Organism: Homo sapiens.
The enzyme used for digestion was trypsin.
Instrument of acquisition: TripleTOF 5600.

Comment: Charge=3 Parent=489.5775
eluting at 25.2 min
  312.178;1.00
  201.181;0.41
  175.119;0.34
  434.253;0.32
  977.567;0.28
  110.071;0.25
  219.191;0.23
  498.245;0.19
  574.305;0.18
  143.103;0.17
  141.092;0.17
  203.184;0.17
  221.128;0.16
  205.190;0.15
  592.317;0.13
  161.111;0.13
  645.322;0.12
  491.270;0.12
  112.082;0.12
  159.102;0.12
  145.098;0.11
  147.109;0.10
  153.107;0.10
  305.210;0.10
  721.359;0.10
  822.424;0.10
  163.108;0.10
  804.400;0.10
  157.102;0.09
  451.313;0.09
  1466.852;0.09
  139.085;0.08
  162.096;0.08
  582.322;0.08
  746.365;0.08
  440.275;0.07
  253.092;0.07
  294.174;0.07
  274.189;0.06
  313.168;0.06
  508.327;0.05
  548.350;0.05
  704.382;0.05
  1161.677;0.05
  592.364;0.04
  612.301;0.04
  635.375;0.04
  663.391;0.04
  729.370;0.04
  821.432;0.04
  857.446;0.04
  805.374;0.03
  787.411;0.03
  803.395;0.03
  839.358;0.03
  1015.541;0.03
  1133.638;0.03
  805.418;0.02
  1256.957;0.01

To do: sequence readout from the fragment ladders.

Taking the precursor at m/z 489.5775 with its charge of 3+, we get a neutral mass of 1465.711 Da.

Reading the y ions from the C-terminus, with water plus a proton (19.018) as the start:
y1 175.119: +156.101 = R
y2 312.178: +137.059 = H
y 498.245: +186.067 = a mass that would fit W, or A + D, or E + G
y 645.322: +147.077 = F
y 746.365: +101.043 = T
The whole peptide (MH+) lies 720.35 above the last y ion, matching residues left unassigned

b ladder, read from the N-terminal end, beginning with a proton (1.007):
b1 434.253: +433.246 = E with the terminal +304.21
b2 491.270: +57.017 = G
b3 592.317: +101.047 = T
b4 721.359: +129.042 = E
b5 822.424: +101.065 = T

Putting the steps together: [+304.2054]-EGTETF[gap 186.067]HR. This is not a full sequence.

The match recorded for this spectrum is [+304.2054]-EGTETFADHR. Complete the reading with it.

The gap of 186.067 is AD, calculated 186.064.
Its calculated mass is 1465.710 Da, and the precursor gives 1465.711.

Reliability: 99%
Marked peaks: {"312.18": "y2", "175.12": "y1", "434.25": "b1", "110.07": "imm(H)", "498.25": "y4", "574.31": "b3-H2O", "592.32": "b3", "645.32": "y5", "491.27": "b2", "721.36": "b4", "822.42": "b5", "804.40": "b5-H2O", "746.37": "y6", "253.09": "int(DH)"}